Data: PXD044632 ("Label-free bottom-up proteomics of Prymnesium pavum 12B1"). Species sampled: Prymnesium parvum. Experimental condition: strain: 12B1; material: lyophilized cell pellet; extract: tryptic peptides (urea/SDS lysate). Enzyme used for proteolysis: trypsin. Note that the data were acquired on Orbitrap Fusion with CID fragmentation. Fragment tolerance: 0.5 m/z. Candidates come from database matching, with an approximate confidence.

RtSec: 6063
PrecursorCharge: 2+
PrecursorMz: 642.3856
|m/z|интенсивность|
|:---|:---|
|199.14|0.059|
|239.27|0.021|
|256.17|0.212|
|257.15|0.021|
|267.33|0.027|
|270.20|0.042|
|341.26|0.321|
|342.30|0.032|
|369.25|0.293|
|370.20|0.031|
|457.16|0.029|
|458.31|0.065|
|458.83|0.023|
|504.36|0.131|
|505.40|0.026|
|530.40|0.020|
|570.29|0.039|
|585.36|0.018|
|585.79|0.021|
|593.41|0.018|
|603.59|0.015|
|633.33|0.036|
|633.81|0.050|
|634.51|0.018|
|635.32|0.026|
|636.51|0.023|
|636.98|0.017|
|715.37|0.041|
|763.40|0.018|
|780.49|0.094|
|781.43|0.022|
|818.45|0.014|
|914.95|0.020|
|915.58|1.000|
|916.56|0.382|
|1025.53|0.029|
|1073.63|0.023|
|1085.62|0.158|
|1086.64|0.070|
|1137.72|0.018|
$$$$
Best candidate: VVGLPTNVPFLK (0.99)
Modified residues: none
Molecular formula: C62H102N14O15
Theoretical neutral mass: 1282.7649 Da
Backbone bonds with an ion: 6 of 11
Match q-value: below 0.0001
Species: Prymnesium parvum
Observed mass: 1282.757 Da
Annotated peaks: 504.36 [y(4)]; 818.45 [y(7) +TNV]; 915.58 [y(8) +P]; 458.31 [y(8)^2]; 1085.62 [y(10) +GL]; 199.14 [b(2) +VV]; 256.17 [b(3) +G]; 369.25 [b(4) +L]; 780.49 [b(8)]; 1137.72 [b(11) +PFL]; 585.36 [y(5)-H2O]; 763.40 [b(8)-NH3]; 341.26 [a(4)]; 633.33 [prec-H2O^2]; 370.20 [b(4) M+1]; 505.40 [y(4) M+1]; 781.43 [b(8) M+1]; 916.56 [y(8) M+1]; 1086.64 [y(10) M+1]